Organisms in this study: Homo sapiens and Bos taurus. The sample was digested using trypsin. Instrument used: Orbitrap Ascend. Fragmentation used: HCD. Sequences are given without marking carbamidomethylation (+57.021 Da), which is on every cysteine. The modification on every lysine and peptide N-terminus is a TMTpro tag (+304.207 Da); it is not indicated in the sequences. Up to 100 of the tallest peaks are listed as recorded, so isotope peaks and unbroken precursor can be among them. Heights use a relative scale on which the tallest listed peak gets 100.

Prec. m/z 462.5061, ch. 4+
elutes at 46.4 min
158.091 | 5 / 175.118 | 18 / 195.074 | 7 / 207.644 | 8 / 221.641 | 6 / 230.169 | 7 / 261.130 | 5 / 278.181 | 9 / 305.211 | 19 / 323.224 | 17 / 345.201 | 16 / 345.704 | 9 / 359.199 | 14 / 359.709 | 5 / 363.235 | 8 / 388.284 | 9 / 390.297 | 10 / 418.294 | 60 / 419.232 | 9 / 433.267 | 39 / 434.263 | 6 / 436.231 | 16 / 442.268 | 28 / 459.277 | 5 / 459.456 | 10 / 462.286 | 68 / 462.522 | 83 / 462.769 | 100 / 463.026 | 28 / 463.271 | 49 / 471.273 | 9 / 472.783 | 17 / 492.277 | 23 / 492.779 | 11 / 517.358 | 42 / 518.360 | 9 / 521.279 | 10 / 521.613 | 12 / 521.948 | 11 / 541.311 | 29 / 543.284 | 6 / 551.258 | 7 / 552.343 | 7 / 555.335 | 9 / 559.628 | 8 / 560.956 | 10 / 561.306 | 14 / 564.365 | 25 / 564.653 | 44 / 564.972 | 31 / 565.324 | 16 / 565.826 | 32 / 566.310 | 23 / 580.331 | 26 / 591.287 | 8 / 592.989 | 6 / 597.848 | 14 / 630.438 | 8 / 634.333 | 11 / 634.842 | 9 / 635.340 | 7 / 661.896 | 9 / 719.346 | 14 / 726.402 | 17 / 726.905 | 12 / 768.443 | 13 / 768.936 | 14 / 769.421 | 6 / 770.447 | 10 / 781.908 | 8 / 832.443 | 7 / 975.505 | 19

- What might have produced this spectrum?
  1) QFHFKDFNR | 99%

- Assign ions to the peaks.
  158.09 y(1)-NH3 | 175.12 y(1) | 305.21 whole tag | 359.20 b(3)(2+) | 433.27 b(1) | 436.23 y(3) | 471.27 b(6)(3+) | 492.28 y(5)(2+) | 492.78 y(5)(2+) M+1 | 551.26 y(4) | 552.34 a(2) | 565.83 y(6)(2+) | 580.33 b(2) | 634.33 y(7)(2+)

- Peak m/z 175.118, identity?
  m/z 175.118 is labelled y(1), which refers to the last residue (R), charge 1+.

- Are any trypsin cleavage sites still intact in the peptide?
  Total missed: 1 (after K5).

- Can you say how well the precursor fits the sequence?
  The theoretical m/z is 462.5107, which gives an error of -9.9 ppm.